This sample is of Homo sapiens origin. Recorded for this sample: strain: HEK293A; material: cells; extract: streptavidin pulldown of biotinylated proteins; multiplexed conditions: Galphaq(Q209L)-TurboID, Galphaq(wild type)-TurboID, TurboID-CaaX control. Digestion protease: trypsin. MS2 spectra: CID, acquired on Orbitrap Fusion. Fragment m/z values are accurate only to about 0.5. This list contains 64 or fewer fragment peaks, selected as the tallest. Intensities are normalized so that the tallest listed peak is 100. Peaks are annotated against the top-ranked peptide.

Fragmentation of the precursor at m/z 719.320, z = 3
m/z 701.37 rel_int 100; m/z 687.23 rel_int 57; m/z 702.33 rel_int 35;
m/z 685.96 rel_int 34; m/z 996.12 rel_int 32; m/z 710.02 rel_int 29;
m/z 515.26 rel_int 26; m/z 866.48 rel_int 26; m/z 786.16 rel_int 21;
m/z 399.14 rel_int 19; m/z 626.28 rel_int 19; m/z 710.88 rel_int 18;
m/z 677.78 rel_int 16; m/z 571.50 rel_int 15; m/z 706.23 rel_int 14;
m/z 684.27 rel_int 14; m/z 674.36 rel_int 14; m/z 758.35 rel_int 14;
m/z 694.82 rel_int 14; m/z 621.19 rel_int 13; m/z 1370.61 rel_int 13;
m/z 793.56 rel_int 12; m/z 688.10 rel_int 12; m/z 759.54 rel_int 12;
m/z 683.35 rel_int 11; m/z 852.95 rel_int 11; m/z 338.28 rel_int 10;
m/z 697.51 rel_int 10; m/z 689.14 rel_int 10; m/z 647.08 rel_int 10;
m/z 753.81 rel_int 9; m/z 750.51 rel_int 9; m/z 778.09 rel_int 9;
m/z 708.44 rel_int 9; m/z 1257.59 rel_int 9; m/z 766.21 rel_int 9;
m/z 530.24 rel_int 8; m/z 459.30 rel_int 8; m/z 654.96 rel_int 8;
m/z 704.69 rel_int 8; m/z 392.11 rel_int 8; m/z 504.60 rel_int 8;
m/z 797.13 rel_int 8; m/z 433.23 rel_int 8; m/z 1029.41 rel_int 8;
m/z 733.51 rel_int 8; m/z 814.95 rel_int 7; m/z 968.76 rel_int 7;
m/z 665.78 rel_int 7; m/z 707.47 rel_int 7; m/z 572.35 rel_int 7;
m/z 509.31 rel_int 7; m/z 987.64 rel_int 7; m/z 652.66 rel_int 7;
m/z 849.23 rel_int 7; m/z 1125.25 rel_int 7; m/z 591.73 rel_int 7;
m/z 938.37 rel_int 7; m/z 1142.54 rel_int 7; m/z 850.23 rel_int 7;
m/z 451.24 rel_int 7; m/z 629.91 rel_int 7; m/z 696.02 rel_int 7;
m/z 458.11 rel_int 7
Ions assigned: 626.28 y5 | 685.96 b9++ | 766.21 b10++ | 786.16 y6 | 866.48 b5 | 938.37 b13++ | 996.12 b14++ | 1029.41 b6 | 1142.54 b7 | 1257.59 b8 | 1370.61 b9
Putative peptide: [+304.2071]-EAFDVYLDIC[+57.0215]DDDDF 90%
Explained intensity: 20% | Bond coverage: 8 of 14 | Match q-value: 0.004 | From protein: WD repeat domain phosphoinositide-interacting protein 4 (WDR45, Q9Y484) | Location: 346-360 | Residues the ladder does not order: E1-V5